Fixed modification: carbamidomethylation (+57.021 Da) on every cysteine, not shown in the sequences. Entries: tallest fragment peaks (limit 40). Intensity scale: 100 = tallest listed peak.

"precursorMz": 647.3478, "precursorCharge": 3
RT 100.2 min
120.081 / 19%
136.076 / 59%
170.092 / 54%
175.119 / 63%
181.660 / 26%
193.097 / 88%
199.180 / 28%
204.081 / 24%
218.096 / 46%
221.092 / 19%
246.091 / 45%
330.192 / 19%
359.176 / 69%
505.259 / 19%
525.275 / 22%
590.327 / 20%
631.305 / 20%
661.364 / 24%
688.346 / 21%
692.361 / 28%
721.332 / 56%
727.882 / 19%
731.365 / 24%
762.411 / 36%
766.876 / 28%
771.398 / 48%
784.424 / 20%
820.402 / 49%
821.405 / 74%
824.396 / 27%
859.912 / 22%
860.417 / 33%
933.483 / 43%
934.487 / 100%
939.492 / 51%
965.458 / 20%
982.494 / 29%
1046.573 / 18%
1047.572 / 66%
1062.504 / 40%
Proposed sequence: RVVDVSDPGGPVTAAVSTGR
Confidence: good, 90%
Also possible: -
Chemical formula: C81H138N26O29
Calculated mass: 1939.0123 Da
Error: +4.8 ppm
Backbone bonds with an ion: 6 of 19
From protein: Type 1 encapsulin shell protein (enc, I6WZG6)
Protein's organism: Mycobacterium tuberculosis
Observed mass: 1939.022 Da
Order not shown by the fragments: R1-D7, P8-G10, P11-V12, A15-G19
Peak identities: 120.08 b2-17^2+; 175.12 y1; 590.33 y6; 661.36 y7; 762.41 y8; 771.40 b7; 982.49 b10
Likely also present: NMLLVSECVAR, charge 2, m/z 646.33; its peaks: 246.09 b2; 359.18 b3; 505.26 y4; 721.33 y6; 820.40 y7; 933.48 y8; 1046.57 y9

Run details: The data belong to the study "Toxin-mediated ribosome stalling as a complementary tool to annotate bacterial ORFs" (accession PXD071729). The sample was sourced from Mycobacterium tuberculosis H37Rv. The peptides come from proteins digested with trypsin. The mass spectrometer used for acquisition was Orbitrap Eclipse.